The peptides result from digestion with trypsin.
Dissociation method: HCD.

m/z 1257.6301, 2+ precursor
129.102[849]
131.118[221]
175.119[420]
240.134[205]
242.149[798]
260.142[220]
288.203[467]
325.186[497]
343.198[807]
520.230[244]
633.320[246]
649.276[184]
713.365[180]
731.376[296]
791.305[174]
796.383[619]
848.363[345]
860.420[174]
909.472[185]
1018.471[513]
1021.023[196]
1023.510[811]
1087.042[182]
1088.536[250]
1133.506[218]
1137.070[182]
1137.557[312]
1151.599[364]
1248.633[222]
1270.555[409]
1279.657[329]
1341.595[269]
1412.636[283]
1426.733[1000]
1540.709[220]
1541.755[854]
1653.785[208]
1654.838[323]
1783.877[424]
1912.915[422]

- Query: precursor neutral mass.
  Computed: 2513.246 Da. Method: (m/z − 1.00728) × 2.

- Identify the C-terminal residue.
  Arginine (R).

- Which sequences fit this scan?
  LQTMKEELDFQKNIYSEELR [0.99]

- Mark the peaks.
  y1 +R	175.119
y2 +L	288.203
y5 +SEE	633.320
y6 +Y	796.383
y7 +I	909.472
y8 +N	1023.510
y9 +K	1151.599
y10 +Q	1279.657
y11 +F	1426.733
y12 +D	1541.755
y13 +L	1654.838
y14 +E	1783.877
y15 +E	1912.915
y16^2 +K	1021.023
y18^2 +TM	1137.070
b2 +LQ	242.149
b3 +T	343.198
b6 +MKE	731.376
b7 +E	860.420
b9 +LD	1088.536
b3-H2O	325.186
b6-H2O	713.365
parent-H2O^2	1248.633
int(MK)	260.142

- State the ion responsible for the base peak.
  The annotation at m/z 1426.733 is y11, which stands for the last 11 residues (FQKNIYSEELR), charge 1+.